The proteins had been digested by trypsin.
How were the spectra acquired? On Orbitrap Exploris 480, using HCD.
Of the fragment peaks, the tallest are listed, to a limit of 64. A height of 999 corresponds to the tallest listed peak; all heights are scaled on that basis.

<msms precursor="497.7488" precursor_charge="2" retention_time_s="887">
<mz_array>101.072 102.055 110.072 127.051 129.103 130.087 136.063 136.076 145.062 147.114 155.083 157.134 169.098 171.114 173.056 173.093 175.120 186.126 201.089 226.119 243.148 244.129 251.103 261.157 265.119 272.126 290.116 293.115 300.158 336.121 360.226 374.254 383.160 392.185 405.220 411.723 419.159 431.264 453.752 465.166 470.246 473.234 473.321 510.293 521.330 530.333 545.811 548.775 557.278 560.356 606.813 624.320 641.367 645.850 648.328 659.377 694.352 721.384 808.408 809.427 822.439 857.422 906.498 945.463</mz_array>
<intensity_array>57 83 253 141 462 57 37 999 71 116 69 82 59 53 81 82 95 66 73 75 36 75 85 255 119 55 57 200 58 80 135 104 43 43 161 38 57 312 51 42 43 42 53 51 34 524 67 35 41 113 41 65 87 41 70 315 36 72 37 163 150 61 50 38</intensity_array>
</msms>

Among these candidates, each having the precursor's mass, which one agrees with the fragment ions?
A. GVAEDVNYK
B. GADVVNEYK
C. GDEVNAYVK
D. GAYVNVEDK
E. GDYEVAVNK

GDYEVAVNK, listed as E. Totals of matched b and y ions: 1 for A, 1 for B, 4 for C, 1 for D and 11 for E.

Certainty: secure
Fragment ions:
136.076 → Y immonium
530.333 → y5
129.103 → y1-H2O
659.377 → y6
431.264 → y4
261.157 → y2
293.115 → int(YE)
822.439 → y7
360.226 → y3
265.119 → int(YE-CO)
147.114 → y1
641.367 → y6-H2O
102.055 → E immonium
173.056 → b2
336.121 → b3
244.129 → y2-NH3
145.062 → a2
300.158 → int(EVA)
130.087 → y1-NH3
171.114 → int(VA)
392.185 → int(YEV)
465.166 → b4
411.723 → y7++
243.148 → y2-H2O